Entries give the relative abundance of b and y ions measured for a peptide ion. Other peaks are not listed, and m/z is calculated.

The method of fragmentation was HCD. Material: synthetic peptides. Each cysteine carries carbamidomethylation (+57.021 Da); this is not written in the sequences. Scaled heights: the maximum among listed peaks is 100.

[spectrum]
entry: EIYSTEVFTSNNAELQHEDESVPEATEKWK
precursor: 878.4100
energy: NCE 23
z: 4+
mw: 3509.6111
1684.781 -- 4 "y14",
1345.122 -- 27 "y23^2",
1271.588 -- 36 "y22^2",
1271.579 -- 36 "b11",
1221.064 -- 26 "y21^2",
1177.548 -- 15 "y20^2",
1174.610 -- 3 "y10",
1120.527 -- 10 "y19^2",
1090.169 -- 7 "y28^3",
1063.505 -- 14 "y18^2",
1035.814 -- 8 "y27^3",
1027.987 -- 15 "y17^2",
1006.804 -- 7 "y26^3",
988.510 -- 100 "y8",
973.121 -- 6 "y25^3",
969.456 -- 4 "b8",
930.107 -- 16 "y24^3",
906.924 -- 3 "y15^2",
897.084 -- 42 "y23^3",
848.061 -- 21 "y22^3",
842.894 -- 12 "y14^2",
822.388 -- 11 "b7",
814.379 -- 17 "y21^3",
785.368 -- 7 "y20^3",
774.365 -- 5 "y13^2",
762.414 -- 11 "y6",
723.320 -- 11 "b6",
691.377 -- 6 "y5",
590.330 -- 3 "y4",
494.759 -- 85 "y8^2",
493.229 -- 6 "b4",
461.287 -- 3 "y3",
406.197 -- 10 "b3",
333.192 -- 4 "y2",
243.134 -- 48 "b2",
147.113 -- 5 "y1"

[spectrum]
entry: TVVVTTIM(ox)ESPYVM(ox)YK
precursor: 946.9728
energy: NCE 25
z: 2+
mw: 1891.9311
1494.685 -- 50 "y12",
1393.638 -- 41 "y11",
1292.590 -- 38 "y10",
1179.506 -- 92 "y9",
1032.471 -- 42 "y8",
903.428 -- 64 "y7",
846.915 -- 19 "y14^2",
816.396 -- 90 "y6",
797.381 -- 21 "y13^2",
747.846 -- 12 "y12^2",
556.280 -- 16 "y4",
500.308 -- 13 "b5",
457.212 -- 55 "y3",
399.260 -- 35 "b4",
310.176 -- 17 "y2",
300.192 -- 100 "b3",
201.123 -- 45 "b2"

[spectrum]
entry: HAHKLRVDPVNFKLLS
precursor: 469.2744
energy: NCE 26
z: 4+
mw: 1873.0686
957.538 -- 1 "b8",
917.545 -- 2 "y8",
828.478 -- 1 "b14^2",
820.493 -- 1 "y7",
771.936 -- 4 "b13^2",
721.424 -- 38 "y6",
707.889 -- 8 "b12^2",
700.917 -- 1 "y12^2",
634.355 -- 12 "b11^2",
607.381 -- 16 "y5",
590.349 -- 16 "b15^3",
587.341 -- 1 "b5",
577.333 -- 31 "b10^2",
552.655 -- 23 "b14^3",
527.799 -- 100 "b9^2",
514.960 -- 3 "b13^3",
479.272 -- 48 "b8^2",
474.257 -- 1 "b4",
472.262 -- 1 "b12^3",
459.276 -- 3 "y8^2",
423.239 -- 13 "b11^3",
421.759 -- 1 "b7^2",
385.224 -- 21 "b10^3",
372.225 -- 1 "b6^2",
361.216 -- 3 "y6^2",
352.202 -- 79 "b9^3",
346.162 -- 2 "b3",
332.218 -- 1 "y3",
319.851 -- 72 "b8^3",
304.194 -- 2 "y5^2",
237.632 -- 2 "b4^2",
219.134 -- 4 "y2",
209.103 -- 14 "b2",
173.585 -- 1 "b3^2",
110.071 -- 4 "H immonium",
106.050 -- 23 "y1"

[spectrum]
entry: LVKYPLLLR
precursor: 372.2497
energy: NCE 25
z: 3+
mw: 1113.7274
902.582 -- 1 "y7",
827.539 -- 1 "b7",
774.487 -- 25 "y6",
714.455 -- 6 "b6",
611.424 -- 45 "y5",
601.371 -- 13 "b5",
514.371 -- 17 "y4",
504.318 -- 25 "b4",
501.329 -- 9 "y8^2",
451.795 -- 16 "y7^2",
414.273 -- 1 "b7^2",
401.287 -- 100 "y3",
387.747 -- 3 "y6^2",
357.731 -- 1 "b6^2",
341.255 -- 6 "b3",
306.216 -- 8 "y5^2",
301.189 -- 11 "b5^2",
288.203 -- 38 "y2",
252.663 -- 1 "b4^2",
213.160 -- 6 "b2",
201.147 -- 3 "y3^2",
175.119 -- 16 "y1",
144.605 -- 1 "y2^2"

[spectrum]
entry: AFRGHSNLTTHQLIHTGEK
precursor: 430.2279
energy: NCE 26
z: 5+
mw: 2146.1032
1085.549 -- 3 "b10",
925.510 -- 3 "y8",
797.452 -- 12 "y7",
789.915 -- 7 "y14^2",
788.921 -- 13 "b14^2",
770.369 -- 3 "b7",
732.379 -- 24 "b13^2",
689.378 -- 15 "y12^2",
684.367 -- 18 "y6",
675.837 -- 24 "b12^2",
632.836 -- 27 "y11^2",
611.807 -- 21 "b11^2",
582.312 -- 15 "y10^2",
572.632 -- 4 "y15^3",
571.283 -- 47 "y5",
569.294 -- 30 "b5",
543.278 -- 11 "b10^2",
531.788 -- 36 "y9^2",
526.946 -- 15 "y14^3",
526.283 -- 17 "b14^3",
492.754 -- 24 "b9^2",
488.588 -- 58 "b13^3",
463.259 -- 17 "y8^2",
459.921 -- 11 "y12^3",
450.894 -- 92 "b12^3",
442.230 -- 45 "b8^2",
434.225 -- 100 "y4",
422.226 -- 24 "y11^3",
408.207 -- 19 "b11^3",
388.544 -- 2 "y10^3",
385.688 -- 64 "b7^2",
354.861 -- 19 "y9^3",
342.687 -- 13 "y6^2",
333.177 -- 44 "y3",
328.667 -- 31 "b6^2",
286.145 -- 24 "y5^2",
285.151 -- 81 "b5^2",
276.155 -- 9 "y2",
217.616 -- 21 "y4^2",
147.113 -- 40 "y1"

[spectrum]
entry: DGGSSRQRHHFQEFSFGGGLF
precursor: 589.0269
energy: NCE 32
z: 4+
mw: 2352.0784
1037.965 -- 70 "b19^2",
1009.454 -- 3 "b18^2",
981.461 -- 5 "b9",
980.943 -- 9 "b17^2",
952.433 -- 7 "b16^2",
878.899 -- 29 "b15^2",
844.402 -- 2 "b8",
835.383 -- 15 "b14^2",
761.848 -- 13 "b13^2",
697.327 -- 7 "b12^2",
692.312 -- 13 "b19^3",
673.305 -- 19 "b18^3",
654.298 -- 25 "b17^3",
635.291 -- 4 "b16^3",
633.298 -- 5 "b11^2",
586.268 -- 24 "b15^3",
559.764 -- 5 "b10^2",
557.257 -- 9 "b14^3",
508.235 -- 8 "b13^3",
491.234 -- 1 "b9^2",
465.220 -- 3 "b12^3",
422.705 -- 1 "b8^2",
279.170 -- 5 "y2",
173.056 -- 1 "b2",
166.086 -- 100 "y1"

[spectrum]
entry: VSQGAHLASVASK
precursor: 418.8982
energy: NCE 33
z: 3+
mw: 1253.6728
940.521 -- 37 "y10",
883.500 -- 7 "y9",
851.437 -- 14 "b9",
812.462 -- 33 "y8",
675.404 -- 61 "y7",
580.284 -- 7 "b6",
578.309 -- 100 "y12^2",
562.320 -- 67 "y6",
534.793 -- 10 "y11^2",
491.282 -- 26 "y5",
470.764 -- 57 "y10^2",
442.253 -- 13 "y9^2",
426.222 -- 14 "b9^2",
406.735 -- 52 "y8^2",
404.250 -- 9 "y4",
315.166 -- 5 "b3",
305.182 -- 54 "y3",
234.145 -- 87 "y2",
187.108 -- 54 "b2",
147.113 -- 70 "y1"